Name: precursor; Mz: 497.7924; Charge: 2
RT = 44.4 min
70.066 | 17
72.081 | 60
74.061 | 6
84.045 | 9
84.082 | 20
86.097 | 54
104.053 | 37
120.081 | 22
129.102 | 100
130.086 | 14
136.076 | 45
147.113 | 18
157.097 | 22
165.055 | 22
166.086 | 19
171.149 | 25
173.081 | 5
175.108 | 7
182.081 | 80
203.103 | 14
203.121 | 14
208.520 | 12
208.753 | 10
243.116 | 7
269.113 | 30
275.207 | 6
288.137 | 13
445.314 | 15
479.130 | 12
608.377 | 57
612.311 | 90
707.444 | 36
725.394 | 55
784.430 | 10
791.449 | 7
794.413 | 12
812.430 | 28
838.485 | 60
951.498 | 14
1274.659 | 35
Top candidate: GVMVYGIKK 99%
Modified residues: none
Mass error: +2.1 ppm
Share of listed intensity explained: 50%
Measured neutral mass: 993.570 Da
Assignments: {"imm. V": 72.081, "imm. K-NH3": 84.082, "imm. L/I": 86.097, "imm. M": 104.053, "a2": 129.102, "y1-NH3": 130.086, "imm. Y": 136.076, "y1": 147.113, "b2": 157.097, "y2": 275.207, "b3": 288.137, "y4": 445.314, "y5": 608.377, "y6": 707.444, "y7": 838.485}

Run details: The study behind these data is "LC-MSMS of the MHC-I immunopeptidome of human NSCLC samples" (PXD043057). Origin (species): Homo sapiens. Experimental condition: material: lung tumor tissue; clinical group: non-small cell lung carcinoma; extract: MHC class I immunoprecipitation (W6/32), eluted peptides. The samples were not digested with a protease. Analysis was carried out on orbitrap.